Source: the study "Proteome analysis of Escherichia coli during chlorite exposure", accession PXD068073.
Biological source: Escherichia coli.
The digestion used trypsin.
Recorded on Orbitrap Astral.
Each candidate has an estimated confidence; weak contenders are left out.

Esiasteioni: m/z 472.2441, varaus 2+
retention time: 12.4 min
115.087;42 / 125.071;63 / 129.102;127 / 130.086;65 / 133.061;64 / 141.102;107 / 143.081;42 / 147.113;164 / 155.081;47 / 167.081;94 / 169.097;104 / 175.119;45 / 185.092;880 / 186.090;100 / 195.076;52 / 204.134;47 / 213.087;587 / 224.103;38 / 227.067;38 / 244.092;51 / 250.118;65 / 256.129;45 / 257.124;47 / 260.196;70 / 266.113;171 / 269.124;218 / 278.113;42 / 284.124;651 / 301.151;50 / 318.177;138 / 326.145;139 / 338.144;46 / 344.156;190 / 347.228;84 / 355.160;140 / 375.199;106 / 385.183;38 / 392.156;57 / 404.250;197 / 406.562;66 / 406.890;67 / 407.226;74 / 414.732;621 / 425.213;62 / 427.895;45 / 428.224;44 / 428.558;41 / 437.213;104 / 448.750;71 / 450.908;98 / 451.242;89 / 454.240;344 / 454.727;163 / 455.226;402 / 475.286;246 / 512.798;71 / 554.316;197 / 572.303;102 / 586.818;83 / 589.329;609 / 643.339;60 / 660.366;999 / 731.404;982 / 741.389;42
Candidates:
1) DPAANAGSLK	secure
Mods: none | Chemical formula: C39H66N12O15 | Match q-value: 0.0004 | Protein: Protein-methionine-sulfoxide reductase catalytic subunit MsrP (msrP, Q8XB74) | Position in protein: 99-108 | Termini: one end was not made by the enzyme | Order taken from the database: none
Interpreted peaks: {"660.366": "y7", "731.404": "y8", "185.092": "a2", "284.124": "b3", "414.732": "y9^2+", "589.329": "y6", "213.087": "b2", "475.286": "y5", "404.250": "y4", "266.113": "b3-H2O", "147.113": "y1", "355.160": "b4", "129.102": "y1-H2O", "141.102": "int PA-CO", "169.097": "int PA", "572.303": "y6-NH3", "347.228": "y3", "260.196": "y2", "130.086": "y1-NH3", "425.213": "int PAANA", "643.339": "y7-NH3", "195.076": "b2-H2O", "257.124": "int AAN", "256.129": "a3", "143.081": "int AA", "115.087": "int AA-CO"}